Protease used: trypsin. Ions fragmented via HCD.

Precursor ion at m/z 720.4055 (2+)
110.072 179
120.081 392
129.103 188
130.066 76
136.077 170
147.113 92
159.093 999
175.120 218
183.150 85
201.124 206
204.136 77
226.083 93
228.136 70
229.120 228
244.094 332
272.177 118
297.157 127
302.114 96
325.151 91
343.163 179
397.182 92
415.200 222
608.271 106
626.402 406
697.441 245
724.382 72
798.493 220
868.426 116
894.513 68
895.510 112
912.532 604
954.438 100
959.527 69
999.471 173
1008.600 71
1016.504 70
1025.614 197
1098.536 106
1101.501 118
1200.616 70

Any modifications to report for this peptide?
Modifications to report: none.

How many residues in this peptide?
12 amino acid residues.

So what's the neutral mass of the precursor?
1438.796 Da, calculated as (m/z − 1.00728) × 2.

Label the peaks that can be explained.
ion	m/z
y1 +R	175.120
y5	626.402
y6 +A	697.441
y7 +T	798.493
y8 +N	912.532
y9 +L	1025.614
b2 +LD	229.120
b3 +W	415.200
y8-18	894.513
y8-17	895.510
a2	201.124
int. LN	228.136
int. DW	302.114
imm W	159.093

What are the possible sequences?
1. LDWLNTAPLQLR | 99%